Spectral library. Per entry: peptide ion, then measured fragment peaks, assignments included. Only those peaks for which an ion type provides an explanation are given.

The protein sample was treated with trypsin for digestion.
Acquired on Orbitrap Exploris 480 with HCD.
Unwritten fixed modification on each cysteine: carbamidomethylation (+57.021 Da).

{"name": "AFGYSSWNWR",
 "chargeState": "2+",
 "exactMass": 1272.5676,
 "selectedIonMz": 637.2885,
 "peaks": [[120.080, 100, "imm. F"], [136.075, 39, "imm. Y"], [158.092, 2, "y1-NH3"], [159.091, 8, "imm. W"], [175.118, 17, "y1"], [177.101, 2, "FG-CO internal"], [191.117, 83, "a2"], [193.096, 17, "GY-CO internal"], [205.096, 4, "FG internal"], [219.112, 36, "b2"], [221.091, 4, "GY internal"], [251.101, 2, "YS internal"], [276.133, 24, "b3"], [290.112, 2, "GYS-H2O internal"], [308.122, 3, "GYS internal"], [344.172, 4, "y2-NH3"], [361.196, 6, "y2"], [458.213, 5, "y3-NH3"], [644.294, 3, "y4-NH3"], [661.318, 14, "y4"], [748.348, 29, "y5"], [817.376, 4, "y6-H2O"], [835.379, 68, "y6"], [998.443, 17, "y7"], [1037.458, 4, "y8-H2O"], [1038.446, 5, "y8-NH3"], [1055.464, 78, "y8"], [1202.522, 2, "y9"]]}
Conf.: 0.99